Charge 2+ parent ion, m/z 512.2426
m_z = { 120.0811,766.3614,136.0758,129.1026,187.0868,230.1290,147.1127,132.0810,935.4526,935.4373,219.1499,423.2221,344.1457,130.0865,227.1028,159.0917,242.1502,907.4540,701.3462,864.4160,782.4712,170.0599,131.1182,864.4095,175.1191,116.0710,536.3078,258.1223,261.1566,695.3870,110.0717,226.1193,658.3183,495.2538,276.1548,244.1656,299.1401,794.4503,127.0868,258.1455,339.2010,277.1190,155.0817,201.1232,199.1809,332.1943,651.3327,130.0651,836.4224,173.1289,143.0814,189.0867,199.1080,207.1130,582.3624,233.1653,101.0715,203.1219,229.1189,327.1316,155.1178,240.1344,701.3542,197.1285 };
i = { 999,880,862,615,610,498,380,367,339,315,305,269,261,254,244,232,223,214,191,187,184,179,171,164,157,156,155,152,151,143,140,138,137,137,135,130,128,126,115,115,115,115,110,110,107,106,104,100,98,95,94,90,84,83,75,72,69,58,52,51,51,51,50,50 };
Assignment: AWDDLFEK (prob. 99%)
Modifications: none
Formula: C48H66N10O15
Error: -0.3 ppm
Intensity explained: 38%
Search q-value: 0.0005
Protein's organism: Trypanosoma brucei
Observed mass: 1022.471 Da
Stretches of unproven order: A1-W2
Labelled peaks: Imm-F (120.0811) | y1-H2O (129.1026) | y1-NH3 (130.0865) | y1 (147.1127) | Imm-W (159.0917) | a2 (230.1290) | b2 (258.1223) | y2-H2O (258.1455) | y2 (276.1548) | int DDL (344.1457) | y3 (423.2221) | y4 (536.3078) | y5 (651.3327) | y6 (766.3614)

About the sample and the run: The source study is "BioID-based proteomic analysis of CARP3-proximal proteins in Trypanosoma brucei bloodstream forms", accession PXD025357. Taxonomy: Trypanosoma brucei. Conditions of this sample: material: cells; time: bloodstream form. Cleavage enzyme: trypsin. Spectrometer: Q Exactive. These are deconvoluted peaks, so an ion of higher charge, the precursor included, can appear at its 1+ m/z.